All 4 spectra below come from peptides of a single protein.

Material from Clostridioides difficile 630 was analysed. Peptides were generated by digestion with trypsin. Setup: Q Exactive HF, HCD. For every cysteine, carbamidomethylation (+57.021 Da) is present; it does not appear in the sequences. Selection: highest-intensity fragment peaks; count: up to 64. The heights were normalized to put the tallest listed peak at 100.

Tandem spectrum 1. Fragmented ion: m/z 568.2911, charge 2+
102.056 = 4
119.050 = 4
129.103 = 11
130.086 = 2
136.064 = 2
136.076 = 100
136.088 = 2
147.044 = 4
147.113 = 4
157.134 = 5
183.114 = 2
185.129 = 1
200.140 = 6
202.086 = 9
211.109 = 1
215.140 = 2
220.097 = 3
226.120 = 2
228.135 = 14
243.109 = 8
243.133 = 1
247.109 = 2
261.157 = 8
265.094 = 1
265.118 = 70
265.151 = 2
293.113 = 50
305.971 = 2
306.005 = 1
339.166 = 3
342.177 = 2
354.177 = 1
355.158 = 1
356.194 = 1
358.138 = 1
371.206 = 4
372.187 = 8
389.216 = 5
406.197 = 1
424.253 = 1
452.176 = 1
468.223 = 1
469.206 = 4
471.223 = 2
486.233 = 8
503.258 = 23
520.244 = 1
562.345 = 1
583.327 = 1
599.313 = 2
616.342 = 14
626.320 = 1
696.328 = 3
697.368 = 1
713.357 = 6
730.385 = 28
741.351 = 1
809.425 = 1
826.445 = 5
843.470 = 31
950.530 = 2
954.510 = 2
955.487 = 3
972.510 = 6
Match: YEININQNK (prob. 99%)
Identified fragments: 102.056 = Imm-E, 129.103 = y1-H2O, 130.086 = y1-NH3, 136.076 = Imm-Y, 147.113 = y1, 200.140 = int. IN-CO, 215.140 = int. EI-CO, 228.135 = int. IN, 243.109 = int. NQ, 243.133 = int. EI, 261.157 = y2, 265.118 = a2, 293.113 = b2, 342.177 = int. NIN, 356.194 = int. INQ, 371.206 = y3-H2O, 372.187 = y3-NH3, 389.216 = y3, 406.197 = b3, 486.233 = y4-NH3, 503.258 = y4, 520.244 = b4, 599.313 = y5-NH3, 616.342 = y5, 713.357 = y6-NH3, 730.385 = y6, 826.445 = y7-NH3, 843.470 = y7, 954.510 = y8-H2O, 955.487 = y8-NH3, 972.510 = y8

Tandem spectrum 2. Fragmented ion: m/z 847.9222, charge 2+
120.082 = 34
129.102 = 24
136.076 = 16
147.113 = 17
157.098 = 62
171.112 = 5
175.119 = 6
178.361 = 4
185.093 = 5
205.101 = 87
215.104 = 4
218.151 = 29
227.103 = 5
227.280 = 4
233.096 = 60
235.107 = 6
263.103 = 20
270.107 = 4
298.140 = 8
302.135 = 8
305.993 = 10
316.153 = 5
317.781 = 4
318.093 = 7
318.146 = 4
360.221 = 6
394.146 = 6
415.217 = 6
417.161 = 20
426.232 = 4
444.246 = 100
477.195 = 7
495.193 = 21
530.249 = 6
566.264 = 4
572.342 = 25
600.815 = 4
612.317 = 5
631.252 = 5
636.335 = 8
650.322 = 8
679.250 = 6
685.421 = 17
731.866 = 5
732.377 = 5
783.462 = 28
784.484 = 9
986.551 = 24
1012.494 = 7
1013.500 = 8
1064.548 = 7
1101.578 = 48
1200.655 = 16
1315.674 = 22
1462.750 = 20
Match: TMFDVDSDVLKPEAK (prob. 99%)
Identified fragments: 120.082 = Imm-F, 129.102 = y1-H2O, 147.113 = y1, 205.101 = a2, 215.104 = int. DV, 218.151 = y2, 227.103 = int. PE, 233.096 = b2, 235.107 = int. FD-CO, 263.103 = int. FD, 298.140 = int. PEA, 302.135 = int. VDS, 318.093 = int. DSD, 394.146 = int. MFD, 415.217 = int. SDVL, 417.161 = int. DVDS, 426.232 = y4-H2O, 444.246 = y4, 477.195 = int. FDVD, 495.193 = b4, 572.342 = y5, 685.421 = y6, 731.866 = y13++, 784.484 = y7, 986.551 = y9, 1101.578 = y10, 1200.655 = y11, 1315.674 = y12, 1462.750 = y13

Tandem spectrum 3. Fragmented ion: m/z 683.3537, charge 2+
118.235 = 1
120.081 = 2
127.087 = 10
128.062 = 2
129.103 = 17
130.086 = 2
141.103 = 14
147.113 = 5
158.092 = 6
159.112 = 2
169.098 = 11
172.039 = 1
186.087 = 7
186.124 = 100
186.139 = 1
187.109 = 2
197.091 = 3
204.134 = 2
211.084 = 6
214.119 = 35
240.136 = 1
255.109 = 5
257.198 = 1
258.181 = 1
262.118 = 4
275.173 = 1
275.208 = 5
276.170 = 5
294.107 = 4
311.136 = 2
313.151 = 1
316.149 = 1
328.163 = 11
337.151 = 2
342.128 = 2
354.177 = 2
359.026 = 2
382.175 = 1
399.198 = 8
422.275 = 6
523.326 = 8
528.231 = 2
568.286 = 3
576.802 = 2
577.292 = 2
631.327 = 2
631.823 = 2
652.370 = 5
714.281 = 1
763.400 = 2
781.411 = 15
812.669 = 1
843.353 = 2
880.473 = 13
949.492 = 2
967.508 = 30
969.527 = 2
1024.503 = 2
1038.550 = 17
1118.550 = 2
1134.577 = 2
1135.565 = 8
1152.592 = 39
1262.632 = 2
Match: NVNASVEETFKK (prob. 99%)
Identified fragments: 120.081 = Imm-F, 129.103 = y1-H2O, 130.086 = y1-NH3, 147.113 = y1, 158.092 = int. NA-CO, 159.112 = int. SV-CO, 169.098 = int. SV-H2O, 186.087 = int. NA, 186.124 = a2, 187.109 = int. SV, 197.091 = b2-NH3, 214.119 = b2, 257.198 = y2-H2O, 258.181 = y2-NH3, 275.208 = y2, 276.170 = int. FK, 311.136 = b3-NH3, 316.149 = int. SVE, 328.163 = b3, 382.175 = b4-NH3, 399.198 = b4, 422.275 = y3, 523.326 = y4, 568.286 = y10-NH3++, 576.802 = y10++, 652.370 = y5, 763.400 = y6-H2O, 781.411 = y6, 880.473 = y7, 949.492 = y8-H2O, 967.508 = y8, 1038.550 = y9, 1134.577 = y10-H2O, 1135.565 = y10-NH3, 1152.592 = y10

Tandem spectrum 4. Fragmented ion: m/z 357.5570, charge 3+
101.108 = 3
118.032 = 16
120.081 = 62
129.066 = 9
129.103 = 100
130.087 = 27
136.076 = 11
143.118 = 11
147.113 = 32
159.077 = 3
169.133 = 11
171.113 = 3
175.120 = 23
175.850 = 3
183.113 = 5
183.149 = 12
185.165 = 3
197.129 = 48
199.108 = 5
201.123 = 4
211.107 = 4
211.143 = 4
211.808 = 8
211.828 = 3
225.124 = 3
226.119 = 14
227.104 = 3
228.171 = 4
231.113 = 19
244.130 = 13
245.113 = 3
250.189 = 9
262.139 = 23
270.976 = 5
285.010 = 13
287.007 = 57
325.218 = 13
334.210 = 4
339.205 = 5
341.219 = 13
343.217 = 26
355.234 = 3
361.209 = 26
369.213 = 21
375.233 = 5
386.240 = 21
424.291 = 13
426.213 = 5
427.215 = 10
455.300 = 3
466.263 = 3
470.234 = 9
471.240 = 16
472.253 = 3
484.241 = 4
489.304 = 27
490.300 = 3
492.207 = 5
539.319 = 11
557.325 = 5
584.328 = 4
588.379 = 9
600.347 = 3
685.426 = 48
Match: KSGIPVKVDK (prob. 99%)
Identified fragments: 101.108 = a1, 129.103 = y1-H2O, 130.087 = y1-NH3, 147.113 = y1, 199.108 = b2-NH3, 244.130 = y2-H2O, 245.113 = y2-NH3, 262.139 = y2, 334.210 = y6-H2O++, 343.217 = y6++, 361.209 = y3, 369.213 = b4-NH3, 386.240 = b4, 424.291 = int. PVKV, 466.263 = b5-NH3, 489.304 = y4, 539.319 = int. PVKVD, 588.379 = y5, 685.426 = y6

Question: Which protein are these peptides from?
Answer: Membrane protein (CD630_19290, Q187N8).

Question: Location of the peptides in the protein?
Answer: NVNASVEETFKK (54-65), KSGIPVKVDK (65-74), TMFDVDSDVLKPEAK (85-99), YEININQNK (202-210).

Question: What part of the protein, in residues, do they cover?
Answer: 45 out of 210 residues (21%).